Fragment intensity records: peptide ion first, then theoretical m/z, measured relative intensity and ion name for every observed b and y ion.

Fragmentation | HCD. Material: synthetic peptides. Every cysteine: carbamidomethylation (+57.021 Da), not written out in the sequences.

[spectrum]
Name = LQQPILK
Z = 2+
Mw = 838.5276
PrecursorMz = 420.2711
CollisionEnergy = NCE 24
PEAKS
242.150,10000 "b2+"
598.392,10000 "y5+"
470.334,7500 "y4+"
726.451,5200 "y6+"
147.113,2400 "y1+"
363.729,2100 "y6++"
260.197,2000 "y2+"
370.208,1899 "b3+"
373.281,500 "y3+"
693.429,400 "b6+"
467.261,200 "b4+"

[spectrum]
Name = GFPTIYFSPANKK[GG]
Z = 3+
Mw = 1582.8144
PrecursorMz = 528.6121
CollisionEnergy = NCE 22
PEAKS
690.370,10000 "y11++"
336.195,4199 "y5++"
671.383,3101 "y5+"
205.097,1500 "b2+"
758.416,1000 "y6+"
379.711,800 "y6++"
503.294,500 "y3+"
534.777,500 "y8++"
574.331,500 "y4+"
905.484,400 "y7+"
1068.547,400 "y8+"
591.319,300 "y9++"
826.413,300 "b7+"
261.156,200 "y1+"
453.246,200 "y7++"
516.282,200 "b5+"
641.843,200 "y10++"
679.345,200 "b6+"
913.445,200 "b8+"
302.150,100 "b3+"
389.251,100 "y2+"
1181.631,100 "y9+"

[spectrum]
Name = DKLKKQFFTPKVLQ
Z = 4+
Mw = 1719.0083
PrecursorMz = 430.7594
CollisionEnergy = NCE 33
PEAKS
147.076,10000 "y1+"
244.129,5454 "b2+"
357.213,4243 "b3+"
568.827,3940 "b9++"
584.377,3940 "y5+"
681.401,3635 "b11++"
487.626,3030 "b12+++"
292.692,2122 "y5++"
444.769,2122 "b7++"
518.303,2122 "b8++"
260.160,1515 "y2+"
371.235,1515 "b6++"
487.324,1515 "y4+"
525.320,1515 "b13+++"
617.353,1515 "b10++"
730.935,1515 "b12++"
1136.646,1515 "b9+"
485.308,1212 "b4+"
682.408,1212 "y11++"
454.603,909 "b11+++"
379.554,606 "b9+++"
455.275,606 "y11+++"
492.969,606 "y12+++"
613.403,606 "b5+"
618.361,606 "y10++"
1035.599,606 "b8+"
741.462,303 "b6+"

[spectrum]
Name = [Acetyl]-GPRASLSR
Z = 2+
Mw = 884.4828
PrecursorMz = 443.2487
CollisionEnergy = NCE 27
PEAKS
175.119,10000 "y1+"
711.378,9902 "b7+"
533.304,7700 "y5+"
624.346,7598 "b6+"
462.267,4900 "y4+"
353.193,2400 "b3+"
511.262,1500 "b5+"
393.733,1400 "y7++"
262.151,1200 "y2+"
375.235,1000 "y3+"